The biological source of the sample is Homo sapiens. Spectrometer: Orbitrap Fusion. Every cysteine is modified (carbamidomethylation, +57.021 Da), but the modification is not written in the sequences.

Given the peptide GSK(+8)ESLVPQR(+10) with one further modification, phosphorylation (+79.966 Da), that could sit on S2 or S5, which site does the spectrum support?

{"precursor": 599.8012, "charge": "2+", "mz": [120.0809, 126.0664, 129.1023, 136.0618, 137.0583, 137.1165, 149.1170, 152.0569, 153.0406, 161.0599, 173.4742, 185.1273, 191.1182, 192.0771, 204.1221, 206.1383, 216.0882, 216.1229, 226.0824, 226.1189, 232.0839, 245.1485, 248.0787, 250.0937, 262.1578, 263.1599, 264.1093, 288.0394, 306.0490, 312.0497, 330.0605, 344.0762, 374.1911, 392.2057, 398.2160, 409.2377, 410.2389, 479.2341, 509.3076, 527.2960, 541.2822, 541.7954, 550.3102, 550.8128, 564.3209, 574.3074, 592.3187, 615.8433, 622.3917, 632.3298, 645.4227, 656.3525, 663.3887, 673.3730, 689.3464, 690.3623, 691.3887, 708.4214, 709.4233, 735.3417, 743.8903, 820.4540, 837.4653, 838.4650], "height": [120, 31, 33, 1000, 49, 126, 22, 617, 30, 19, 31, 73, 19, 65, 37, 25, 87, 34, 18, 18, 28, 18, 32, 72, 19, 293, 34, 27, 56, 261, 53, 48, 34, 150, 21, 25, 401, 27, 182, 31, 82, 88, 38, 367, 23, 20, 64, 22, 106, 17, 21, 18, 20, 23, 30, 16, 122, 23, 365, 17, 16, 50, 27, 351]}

ion(s): y6 at 709.4233 and y7 at 838.4650 | fits: S2 | does not fit: S5. The residue carrying it is S2: GS(ph)K(+8)ESLVPQR(+10).

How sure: 99%
Fragment assignments: 185.1273: y1, 226.1189: int. PQ, 263.1599: b3-H3PO4, 392.2057: b4-H3PO4, 410.2389: y3, 479.2341: b5-H3PO4, 509.3076: y4, 550.8128: prec-H3PO4(2+), 592.3187: b6-H3PO4, 622.3917: y5, 691.3887: b7-H3PO4, 709.4233: y6, 820.4540: y7-H2O, 838.4650: y7